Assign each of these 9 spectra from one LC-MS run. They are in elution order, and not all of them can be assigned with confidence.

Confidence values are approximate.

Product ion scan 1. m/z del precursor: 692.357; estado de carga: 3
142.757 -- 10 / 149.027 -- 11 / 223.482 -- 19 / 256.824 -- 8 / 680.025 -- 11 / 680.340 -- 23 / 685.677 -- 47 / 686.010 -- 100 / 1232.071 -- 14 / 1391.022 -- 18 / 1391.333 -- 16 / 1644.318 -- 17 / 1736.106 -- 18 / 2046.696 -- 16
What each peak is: no assignments
Sequences that fit: none found

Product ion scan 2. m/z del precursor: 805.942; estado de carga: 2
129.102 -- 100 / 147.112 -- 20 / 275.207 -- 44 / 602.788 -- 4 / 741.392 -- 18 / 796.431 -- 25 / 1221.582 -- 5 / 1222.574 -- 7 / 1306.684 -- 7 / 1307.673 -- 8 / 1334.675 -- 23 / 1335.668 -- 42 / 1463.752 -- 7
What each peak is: no assignments
Sequences that fit: unassigned

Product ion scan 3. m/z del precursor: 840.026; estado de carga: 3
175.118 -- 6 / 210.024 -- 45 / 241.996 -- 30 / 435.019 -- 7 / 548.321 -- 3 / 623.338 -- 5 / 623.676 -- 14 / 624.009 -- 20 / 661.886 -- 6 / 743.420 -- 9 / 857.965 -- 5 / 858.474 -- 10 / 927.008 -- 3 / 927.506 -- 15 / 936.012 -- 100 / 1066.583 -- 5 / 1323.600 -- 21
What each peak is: no assignments
Sequences that fit: unassigned

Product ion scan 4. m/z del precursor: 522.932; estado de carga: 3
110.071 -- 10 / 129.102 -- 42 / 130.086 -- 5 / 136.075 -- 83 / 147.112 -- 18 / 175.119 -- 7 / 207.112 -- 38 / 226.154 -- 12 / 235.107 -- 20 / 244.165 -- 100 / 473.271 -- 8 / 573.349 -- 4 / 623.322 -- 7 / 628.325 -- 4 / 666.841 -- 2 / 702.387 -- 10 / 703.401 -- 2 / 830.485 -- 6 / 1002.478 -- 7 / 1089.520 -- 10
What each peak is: 129.102 y_1-H2O, 130.086 y_1-NH3, 136.075 Y immonium, 147.112 y_1, 207.112 a_2, 226.154 y_2-H2O, 235.107 b_2, 244.165 y_2, 623.322 y_11 2+, 666.841 y_12 2+
Sequences that fit:
* YASPNYDKGLVDPK 90%
Cleavages seen: 4 of 13
Order not shown by the fragments: Y1-A2, P4-D12

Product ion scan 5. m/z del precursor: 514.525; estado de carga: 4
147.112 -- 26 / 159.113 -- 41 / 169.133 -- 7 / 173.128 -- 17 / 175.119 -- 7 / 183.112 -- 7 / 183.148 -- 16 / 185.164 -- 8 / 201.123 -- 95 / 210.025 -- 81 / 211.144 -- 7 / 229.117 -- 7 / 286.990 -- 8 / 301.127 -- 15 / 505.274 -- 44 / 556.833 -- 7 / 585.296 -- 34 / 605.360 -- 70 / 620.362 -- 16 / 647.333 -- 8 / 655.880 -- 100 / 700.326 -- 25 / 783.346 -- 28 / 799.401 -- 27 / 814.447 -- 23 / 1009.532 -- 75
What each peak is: no assignments
Sequences that fit: not identified

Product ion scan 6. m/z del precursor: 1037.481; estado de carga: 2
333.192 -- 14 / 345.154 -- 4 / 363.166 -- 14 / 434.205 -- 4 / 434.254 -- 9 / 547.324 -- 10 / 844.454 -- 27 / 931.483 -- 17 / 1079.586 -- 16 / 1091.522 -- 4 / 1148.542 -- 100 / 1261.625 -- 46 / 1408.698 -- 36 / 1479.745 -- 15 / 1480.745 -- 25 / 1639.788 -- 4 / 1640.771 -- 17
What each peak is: no assignments
Sequences that fit: none found
Part of the spectrum fits: FTNAC[Carbamidomethyl]AFLGC[Carbamidomethyl]SPAELTWK [z=2] - 333.192 y_2, 363.166 b_3, 434.205 b_4, 547.324 y_4, 844.454 y_7, 931.483 y_8, 1091.522 y_9, 1148.542 y_10, 1261.625 y_11, 1408.698 y_12

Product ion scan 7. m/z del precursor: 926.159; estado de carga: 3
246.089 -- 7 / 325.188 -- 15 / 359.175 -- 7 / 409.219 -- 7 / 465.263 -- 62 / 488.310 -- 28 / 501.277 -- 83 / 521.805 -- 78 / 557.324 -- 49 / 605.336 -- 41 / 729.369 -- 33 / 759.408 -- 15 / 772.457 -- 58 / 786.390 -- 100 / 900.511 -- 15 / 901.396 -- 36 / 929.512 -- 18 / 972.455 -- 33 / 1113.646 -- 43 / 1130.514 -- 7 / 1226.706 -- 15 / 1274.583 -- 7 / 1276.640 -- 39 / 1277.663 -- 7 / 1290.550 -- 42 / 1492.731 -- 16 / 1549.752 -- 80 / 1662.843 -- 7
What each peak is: no assignments
Sequences that fit: none found

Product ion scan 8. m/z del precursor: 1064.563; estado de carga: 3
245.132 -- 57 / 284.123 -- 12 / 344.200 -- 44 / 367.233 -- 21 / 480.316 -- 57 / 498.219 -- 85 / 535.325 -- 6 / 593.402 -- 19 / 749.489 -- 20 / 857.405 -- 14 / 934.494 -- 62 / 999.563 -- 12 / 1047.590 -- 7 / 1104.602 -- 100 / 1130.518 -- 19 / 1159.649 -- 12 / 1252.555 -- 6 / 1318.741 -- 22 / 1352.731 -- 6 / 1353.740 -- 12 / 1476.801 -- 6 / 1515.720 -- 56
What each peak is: no assignments
Sequences that fit: no peptide assigned

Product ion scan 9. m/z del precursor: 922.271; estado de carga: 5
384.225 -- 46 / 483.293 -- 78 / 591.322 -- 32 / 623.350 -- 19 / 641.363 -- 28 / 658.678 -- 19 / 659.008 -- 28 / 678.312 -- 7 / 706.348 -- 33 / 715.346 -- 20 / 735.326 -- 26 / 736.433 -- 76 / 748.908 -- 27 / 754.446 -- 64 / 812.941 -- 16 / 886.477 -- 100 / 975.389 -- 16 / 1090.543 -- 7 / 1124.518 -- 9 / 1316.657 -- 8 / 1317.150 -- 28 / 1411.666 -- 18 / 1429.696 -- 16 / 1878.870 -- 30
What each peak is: no assignments
Sequences that fit: no confident match

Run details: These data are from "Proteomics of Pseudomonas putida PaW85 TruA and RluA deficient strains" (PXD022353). The sample material stems from Pseudomonas putida KT2440. Sample details: strain: PaW85 (KT2440 isogenic); material: whole cells; genotype: wild type; medium: M9 glucose + casamino acids; time: mid-log phase. Protease for the digest: trypsin. Source instrument: LTQ Orbitrap XL.